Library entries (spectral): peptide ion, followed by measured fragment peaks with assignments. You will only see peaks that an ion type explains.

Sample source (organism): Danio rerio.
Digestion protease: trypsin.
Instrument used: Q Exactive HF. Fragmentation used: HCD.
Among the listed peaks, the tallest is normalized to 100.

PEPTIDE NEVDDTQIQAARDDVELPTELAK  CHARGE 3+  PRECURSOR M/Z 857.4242
147.113	12	y1
216.096	39	a2
226.082	21	b2-18
244.093	86	b2
343.160	31	b3
658.380	28	y6
728.891	12	y13^2+
764.402	26	y14^2+
828.435	17	y15^2+
828.936	23	y15^2+ isotope
884.983	20	y16^2+
949.012	18	y17^2+
999.533	59	y18^2+
1057.050	33	y19^2+
1114.562	64	y20^2+
1115.055	100	y20^2+ isotope
1164.088	68	y21^2+
Estimated probability: 99%

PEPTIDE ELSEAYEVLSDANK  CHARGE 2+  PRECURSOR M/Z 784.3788
147.113	22	y1
215.139	86	a2
288.120	32	SEA internal
312.155	35	b3-18
512.235	27	b5-18
534.249	64	y5
647.336	56	y6
746.399	59	y7
875.446	63	y8
1038.511	100	y9
1109.552	58	y10
1238.597	34	y11
1325.635	53	y12
Estimated probability: 99%

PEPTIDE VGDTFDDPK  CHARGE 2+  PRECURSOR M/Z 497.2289
147.112	25	y1
244.165	100	y2
272.123	15	b3
722.329	30	y6
837.358	29	y7
894.383	48	y8
Estimated probability: 99%